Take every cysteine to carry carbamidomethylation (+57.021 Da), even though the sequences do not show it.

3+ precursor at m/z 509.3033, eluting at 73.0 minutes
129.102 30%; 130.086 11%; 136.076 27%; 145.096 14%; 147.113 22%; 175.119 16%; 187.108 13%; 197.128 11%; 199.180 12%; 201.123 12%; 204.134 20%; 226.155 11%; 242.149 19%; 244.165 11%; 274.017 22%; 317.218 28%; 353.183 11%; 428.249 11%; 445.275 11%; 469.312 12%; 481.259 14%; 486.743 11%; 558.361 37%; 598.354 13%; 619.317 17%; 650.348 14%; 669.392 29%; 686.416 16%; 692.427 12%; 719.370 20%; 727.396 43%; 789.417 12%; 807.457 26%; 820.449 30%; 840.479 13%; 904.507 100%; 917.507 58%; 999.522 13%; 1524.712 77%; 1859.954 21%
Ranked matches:
#1 KLQVEELQLQLGK	99%
Calculated mass: 1524.8875 Da
Mass error: +0.3 ppm
Explained intensity: 36%
Cleavages seen: 9 of 12
Explained peaks:
  727.396 b6
  558.361 y5
  129.102 y1-18
  669.392 y6-17
  317.218 y3
  147.113 y1
  204.134 y2
  686.416 y6
  598.354 b5
  840.479 b7
  187.108 y2-17
  469.312 b4
  226.155 b4-18(2+)
  445.275 y4
  130.086 y1-17
  428.249 y4-17

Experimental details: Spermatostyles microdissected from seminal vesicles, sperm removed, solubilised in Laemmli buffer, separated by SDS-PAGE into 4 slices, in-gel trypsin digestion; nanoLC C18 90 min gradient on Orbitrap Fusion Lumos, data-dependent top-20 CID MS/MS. Conditions of this sample: organism: Cuerna striata; material: spermatostyles (pooled from several males); extract: SDS-PAGE gel slice, in-gel tryptic digest; fraction: gel slice 2. The proteins had been digested by trypsin. Mass spectrometer: Orbitrap Fusion Lumos.